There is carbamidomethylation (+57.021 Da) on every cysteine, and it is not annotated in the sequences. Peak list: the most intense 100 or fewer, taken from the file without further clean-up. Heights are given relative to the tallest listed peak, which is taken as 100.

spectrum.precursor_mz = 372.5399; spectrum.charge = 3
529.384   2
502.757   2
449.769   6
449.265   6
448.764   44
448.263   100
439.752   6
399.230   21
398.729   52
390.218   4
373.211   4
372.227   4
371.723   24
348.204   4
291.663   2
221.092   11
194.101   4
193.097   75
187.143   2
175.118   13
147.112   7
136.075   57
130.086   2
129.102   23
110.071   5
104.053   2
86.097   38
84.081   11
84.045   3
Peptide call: GYVTLHNRR - 0.99
Elemental formula: C48H78N18O13
Explained intensity: 84%
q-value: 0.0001
Source protein: DNA topoisomerase 1 (topA, Q88KZ9)
Location: 514-522
Protein's organism: Pseudomonas putida
Residues the ladder does not order: G1-Y2, H6-R8
Peak annotations:
- y1 +R, 175.12
- y4^2 +HNR, 291.66
- y5^2 +L, 348.20
- y6^2 +T, 398.73
- y7^2 +V, 448.26
- b2 +GY, 221.09
- y6-NH3^2, 390.22
- y7-NH3^2, 439.75
- a2, 193.10
- L/I immonium, 86.10
- H immonium, 110.07
- Y immonium, 136.08
- a2 isotope, 194.10
- y6^2 isotope, 399.23
- y7^2 isotope, 448.76
- y7^2 2nd isotope, 449.27
- y7^2 3rd isotope, 449.77

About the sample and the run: Organism: Pseudomonas putida KT2440. Sample conditions: strain: PaW85 (KT2440 isogenic); material: whole cells; genotype: rluA deletion; medium: M9 glucose + casamino acids; time: mid-log phase. Digestion protease: trypsin. Measurements were performed with LTQ Orbitrap XL as the instrument.